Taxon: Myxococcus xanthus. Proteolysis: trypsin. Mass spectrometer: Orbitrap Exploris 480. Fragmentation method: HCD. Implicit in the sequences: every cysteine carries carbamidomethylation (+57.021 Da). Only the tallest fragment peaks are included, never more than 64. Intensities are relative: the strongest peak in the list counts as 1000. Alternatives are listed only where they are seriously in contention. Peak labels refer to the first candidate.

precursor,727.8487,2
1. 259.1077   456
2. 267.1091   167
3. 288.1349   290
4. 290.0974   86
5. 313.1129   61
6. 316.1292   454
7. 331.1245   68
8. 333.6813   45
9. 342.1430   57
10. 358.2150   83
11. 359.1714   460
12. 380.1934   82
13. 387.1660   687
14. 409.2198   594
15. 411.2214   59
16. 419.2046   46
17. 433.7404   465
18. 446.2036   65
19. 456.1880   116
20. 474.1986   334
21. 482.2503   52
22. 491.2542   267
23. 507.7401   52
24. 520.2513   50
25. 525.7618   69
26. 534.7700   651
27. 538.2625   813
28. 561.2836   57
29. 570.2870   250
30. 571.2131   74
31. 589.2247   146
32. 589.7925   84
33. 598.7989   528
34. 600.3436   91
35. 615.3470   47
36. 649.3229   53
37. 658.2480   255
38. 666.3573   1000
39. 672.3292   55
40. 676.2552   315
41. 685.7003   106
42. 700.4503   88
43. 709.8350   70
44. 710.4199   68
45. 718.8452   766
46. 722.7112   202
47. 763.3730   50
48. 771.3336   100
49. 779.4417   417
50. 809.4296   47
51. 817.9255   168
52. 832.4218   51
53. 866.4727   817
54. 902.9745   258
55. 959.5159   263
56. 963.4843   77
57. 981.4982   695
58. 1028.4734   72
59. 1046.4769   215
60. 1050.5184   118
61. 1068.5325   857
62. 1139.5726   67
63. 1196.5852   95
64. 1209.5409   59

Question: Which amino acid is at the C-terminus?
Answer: That is arginine (R).

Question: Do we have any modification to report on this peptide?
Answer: Yes. Mods: cyclisation to pyroglutamate on the N-terminus.

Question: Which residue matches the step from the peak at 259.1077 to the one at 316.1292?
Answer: The two peaks differ by 57.0215; this matches glycine (G), residue mass 57.0215.

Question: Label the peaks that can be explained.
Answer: b2 at 259.1077, a3 at 288.1349, internal-SDS at 290.0974, b3 at 316.1292, internal-GASD at 331.1245, a4 at 359.1714, b4 at 387.1660, y3 at 409.2198, y7^2 at 433.7404, a5 at 446.2036, b5-18 at 456.1880, b5 at 474.1986, y8-18^2 at 482.2503, y8^2 at 491.2542, y4-18 at 520.2513, y9-18^2 at 525.7618, y9^2 at 534.7700, y4 at 538.2625, y10-18^2 at 561.2836, y10^2 at 570.2870, b6-18 at 571.2131, b6 at 589.2247, y11-18^2 at 589.7925, y11^2 at 598.7989, b7-18 at 658.2480, y5 at 666.3573, y12^2 at 672.3292, b7 at 676.2552, precursor-18^2 at 718.8452, b8-18 at 771.3336, y6 at 779.4417, y7 at 866.4727, y8-18 at 963.4843, y8 at 981.4982, b10-18 at 1028.4734, b10 at 1046.4769, y9-18 at 1050.5184, y9 at 1068.5325, y10 at 1139.5726, y11 at 1196.5852, b11 at 1209.5409

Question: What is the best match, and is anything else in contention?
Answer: [Gln->pyro-Glu]-QFGASDSLKEYAR, 0.99